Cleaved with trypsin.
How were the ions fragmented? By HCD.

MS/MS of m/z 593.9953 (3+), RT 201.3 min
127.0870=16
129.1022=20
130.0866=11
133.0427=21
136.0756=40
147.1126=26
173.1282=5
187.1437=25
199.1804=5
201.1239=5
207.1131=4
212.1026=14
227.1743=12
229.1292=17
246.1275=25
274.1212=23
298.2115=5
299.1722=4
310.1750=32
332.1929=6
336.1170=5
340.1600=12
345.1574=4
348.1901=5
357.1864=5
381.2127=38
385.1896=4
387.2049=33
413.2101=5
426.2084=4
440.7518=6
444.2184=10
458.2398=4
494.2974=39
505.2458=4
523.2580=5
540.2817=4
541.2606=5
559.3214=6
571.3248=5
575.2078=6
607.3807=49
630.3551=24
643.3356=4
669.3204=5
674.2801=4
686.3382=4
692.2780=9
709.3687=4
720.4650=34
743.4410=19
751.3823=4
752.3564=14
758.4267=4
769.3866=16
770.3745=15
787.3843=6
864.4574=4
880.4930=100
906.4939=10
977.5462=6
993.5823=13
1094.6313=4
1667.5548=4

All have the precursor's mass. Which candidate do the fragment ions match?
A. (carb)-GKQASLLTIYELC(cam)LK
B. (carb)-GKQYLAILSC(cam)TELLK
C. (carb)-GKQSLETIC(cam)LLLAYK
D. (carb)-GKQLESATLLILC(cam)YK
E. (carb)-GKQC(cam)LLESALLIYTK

Best fit: C

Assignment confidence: 0.99
Marked peaks: 129.1022 [y_1-H2O]; 130.0866 [y_1-NH3]; 133.0427 [imm C(cam)]; 136.0756 [imm Y]; 147.1126 [y_1]; 173.1282 [int SL-CO]; 199.1804 [int LL-CO]; 201.1239 [int SL]; 212.1026 [b_2-NH3]; 227.1743 [int LL]; 229.1292 [b_2]; 246.1275 [int IC(cam)-CO]; 274.1212 [int IC(cam)]; 298.2115 [int LLA]; 310.1750 [y_2]; 340.1600 [b_3-NH3]; 348.1901 [int LAY]; 357.1864 [b_3]; 381.2127 [y_3]; 385.1896 [b_7-H2O^2]; 387.2049 [int IC(cam)L]; 426.2084 [b_4-H2O]; 440.7518 [y_7^2]; 444.2184 [b_4]; 494.2974 [y_4]; 540.2817 [b_5-NH3]; 607.3807 [y_5]; 669.3204 [b_6-NH3]; 686.3382 [b_6]; 720.4650 [y_6]; 769.3866 [b_7-H2O]; 770.3745 [b_7-NH3]; 787.3843 [b_7]; 880.4930 [y_7]; 993.5823 [y_8]; 1094.6313 [y_9]
Probable co-eluting peptide: EQGYDVIAYLANIGQK (3+, m/z 594.64): 332.1929 [y_3]; 559.3214 [y_5]; 630.3551 [y_6]; 743.4410 [y_7]; 977.5462 [y_9]